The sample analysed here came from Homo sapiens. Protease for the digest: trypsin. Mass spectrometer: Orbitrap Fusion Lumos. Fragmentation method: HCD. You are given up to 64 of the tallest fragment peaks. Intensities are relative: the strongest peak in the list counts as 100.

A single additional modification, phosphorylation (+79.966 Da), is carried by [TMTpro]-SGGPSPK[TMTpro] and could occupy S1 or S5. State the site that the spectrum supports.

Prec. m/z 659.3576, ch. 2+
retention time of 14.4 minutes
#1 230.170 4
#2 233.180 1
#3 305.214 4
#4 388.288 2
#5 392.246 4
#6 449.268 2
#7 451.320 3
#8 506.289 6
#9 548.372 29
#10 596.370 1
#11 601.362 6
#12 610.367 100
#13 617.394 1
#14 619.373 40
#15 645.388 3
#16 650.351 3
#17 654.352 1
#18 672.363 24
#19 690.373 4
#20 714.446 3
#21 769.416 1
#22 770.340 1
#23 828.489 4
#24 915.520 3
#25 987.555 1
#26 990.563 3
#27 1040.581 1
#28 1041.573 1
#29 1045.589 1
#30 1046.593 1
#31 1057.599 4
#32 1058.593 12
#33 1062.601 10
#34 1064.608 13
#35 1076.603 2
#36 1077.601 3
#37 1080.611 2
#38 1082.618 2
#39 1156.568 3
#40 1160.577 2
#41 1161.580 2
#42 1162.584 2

Ion(s) b1 at 392.246, b2 at 449.268 and b3 at 506.289: match for S5, no match for S1. The modification lies on S5, hence [TMTpro]-SGGPS[Phospho]PK[TMTpro].

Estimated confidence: 99%
Fragment ions: {"tag ion": 305.214, "b1": 392.246, "b2": 449.268, "y1": 451.320, "b3": 506.289, "y2": 548.372, "precursor-H3PO4²⁺": 610.367, "y3-H3PO4": 617.394, "precursor-H2O²⁺": 650.351, "b5-H3PO4": 672.363, "y4-H3PO4": 714.446, "b6-H3PO4": 769.416, "b5": 770.340, "y6-H3PO4": 828.489}